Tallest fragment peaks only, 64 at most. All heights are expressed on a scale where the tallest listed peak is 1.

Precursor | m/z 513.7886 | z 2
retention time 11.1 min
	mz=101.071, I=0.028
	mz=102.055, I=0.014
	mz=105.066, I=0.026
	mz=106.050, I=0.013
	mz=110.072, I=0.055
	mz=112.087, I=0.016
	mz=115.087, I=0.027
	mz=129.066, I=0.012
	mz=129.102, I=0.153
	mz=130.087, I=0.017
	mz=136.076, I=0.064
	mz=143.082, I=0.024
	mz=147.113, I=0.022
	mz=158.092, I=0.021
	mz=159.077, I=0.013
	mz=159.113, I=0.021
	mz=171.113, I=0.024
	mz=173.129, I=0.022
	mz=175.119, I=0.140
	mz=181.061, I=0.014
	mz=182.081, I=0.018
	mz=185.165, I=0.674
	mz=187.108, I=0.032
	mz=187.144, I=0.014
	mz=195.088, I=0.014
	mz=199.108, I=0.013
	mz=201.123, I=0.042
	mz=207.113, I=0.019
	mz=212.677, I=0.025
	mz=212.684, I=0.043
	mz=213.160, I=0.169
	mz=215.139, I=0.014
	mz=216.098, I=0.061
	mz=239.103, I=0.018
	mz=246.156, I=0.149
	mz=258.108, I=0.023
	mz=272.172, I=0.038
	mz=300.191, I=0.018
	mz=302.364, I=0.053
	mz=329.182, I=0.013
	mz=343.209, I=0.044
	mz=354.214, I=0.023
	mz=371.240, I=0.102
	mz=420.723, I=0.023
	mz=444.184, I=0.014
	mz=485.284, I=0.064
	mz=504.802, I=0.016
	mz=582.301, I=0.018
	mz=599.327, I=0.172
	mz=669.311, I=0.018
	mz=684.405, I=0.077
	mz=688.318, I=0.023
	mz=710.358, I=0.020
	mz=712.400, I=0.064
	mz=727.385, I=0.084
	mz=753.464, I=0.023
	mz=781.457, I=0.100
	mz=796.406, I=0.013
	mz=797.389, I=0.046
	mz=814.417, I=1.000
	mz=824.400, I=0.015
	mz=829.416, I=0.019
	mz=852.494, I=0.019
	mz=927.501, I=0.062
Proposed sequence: VISQNNPVR
Certainty: 99%
Modifications: none; Chemical formula: C43H75N15O14; Calculated mass: 1025.5618 Da; Explained intensity: 67%; Backbone bonds with an ion: 7 of 8; Measured neutral mass: 1025.563 Da; Cleavage: one end was not made by the enzyme; Order not fixed by the main ion series: P7-V8
Peaks accounted for:
101.071 immonium Q
112.087 immonium R-NH3
158.092 y(1)-NH3+
173.129 int IS-CO
175.119 y(1)+
185.165 a(2)+
201.123 int IS
213.160 b(2)+
216.098 int SQ
300.191 b(3)+
329.182 int ISQ
354.214 y(3)-NH3+
371.240 y(3)+
444.184 int SQNN
485.284 y(4)+
582.301 y(5)-NH3+
599.327 y(5)+
710.358 y(6)-NH3+
727.385 y(6)+
796.406 y(7)-H2O+
797.389 y(7)-NH3+
814.417 y(7)+
927.501 y(8)+

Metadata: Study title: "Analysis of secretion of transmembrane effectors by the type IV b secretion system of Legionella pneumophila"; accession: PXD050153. The specimen is from Legionella pneumophila. Digestion: trypsin. Instrument = Q Exactive; fragmentation = HCD.